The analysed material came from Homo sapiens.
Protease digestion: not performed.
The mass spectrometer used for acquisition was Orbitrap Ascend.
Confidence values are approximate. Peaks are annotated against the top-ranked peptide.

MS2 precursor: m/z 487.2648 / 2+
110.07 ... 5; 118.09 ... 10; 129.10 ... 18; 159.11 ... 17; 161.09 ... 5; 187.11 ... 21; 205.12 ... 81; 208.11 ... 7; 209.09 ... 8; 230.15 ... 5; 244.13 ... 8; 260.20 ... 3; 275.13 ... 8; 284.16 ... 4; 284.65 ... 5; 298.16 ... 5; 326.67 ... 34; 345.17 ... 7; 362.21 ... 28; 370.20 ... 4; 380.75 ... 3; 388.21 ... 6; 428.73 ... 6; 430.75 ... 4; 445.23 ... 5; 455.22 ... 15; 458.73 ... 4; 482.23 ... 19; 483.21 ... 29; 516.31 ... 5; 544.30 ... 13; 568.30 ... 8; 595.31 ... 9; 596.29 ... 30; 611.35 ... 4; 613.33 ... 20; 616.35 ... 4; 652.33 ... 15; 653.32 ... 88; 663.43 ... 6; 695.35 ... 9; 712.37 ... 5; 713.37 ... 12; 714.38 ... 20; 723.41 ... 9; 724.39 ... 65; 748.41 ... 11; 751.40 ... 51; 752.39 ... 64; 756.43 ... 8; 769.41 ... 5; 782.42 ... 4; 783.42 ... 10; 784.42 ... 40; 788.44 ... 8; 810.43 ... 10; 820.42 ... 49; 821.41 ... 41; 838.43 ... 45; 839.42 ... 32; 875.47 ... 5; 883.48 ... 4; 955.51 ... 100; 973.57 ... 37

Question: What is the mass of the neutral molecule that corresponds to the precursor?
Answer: 972.515 Da. Working: subtract the proton mass 1.00728 from the m/z, then multiply by 2.

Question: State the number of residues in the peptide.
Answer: 9 residues.

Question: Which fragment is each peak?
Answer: {"y1 +V": 118.09, "y2 +S": 205.12, "y6": 611.35, "y7 +H": 748.41, "b5": 613.33, "b7 +GV": 769.41, "b8^2+ +S": 428.73, "y2-H2O": 187.11, "b2-H2O": 208.11, "b2-NH3": 209.09, "b3-H2O": 345.17, "b4-H2O": 482.23, "b4-NH3": 483.21, "b5-H2O": 595.31, "b5-NH3": 596.29, "b5-H2O^2+": 298.16, "b6-H2O": 652.33, "b6-NH3": 653.32, "b6-H2O^2+": 326.67, "b7-H2O": 751.40, "b7-NH3": 752.39, "b8-H2O": 838.43, "b8-NH3": 839.42, "internal GVS": 244.13, "internal HH": 275.13, "internal HHI": 388.21, "internal HHIG": 445.23, "immonium H": 110.07}

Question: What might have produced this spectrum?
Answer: QPHHIGVSV
Certainty: 99%